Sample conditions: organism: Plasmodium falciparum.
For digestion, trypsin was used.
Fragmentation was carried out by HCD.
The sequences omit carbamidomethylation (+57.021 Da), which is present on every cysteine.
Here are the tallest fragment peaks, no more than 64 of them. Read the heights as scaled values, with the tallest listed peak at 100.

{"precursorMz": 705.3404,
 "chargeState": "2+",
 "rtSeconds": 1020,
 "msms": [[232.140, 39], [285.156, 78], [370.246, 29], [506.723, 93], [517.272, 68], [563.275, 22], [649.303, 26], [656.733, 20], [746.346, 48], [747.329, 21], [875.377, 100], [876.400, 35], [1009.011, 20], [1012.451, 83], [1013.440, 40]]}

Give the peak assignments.
- y2, 232.140
- y5, 517.272
- y7, 746.346
- y8, 875.377
- y9, 1012.451
- y9++, 506.723
- y10++, 563.275
- b3, 285.156
- b8-NH3, 876.400

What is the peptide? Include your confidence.
IGNIHENDGVEGR
Certainty: 99%

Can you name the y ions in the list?
y2, y5, y7, y8, y9 and y10.

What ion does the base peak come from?
m/z 875.377 is due to y8, that is, the last 8 residues (ENDGVEGR), charge 1+.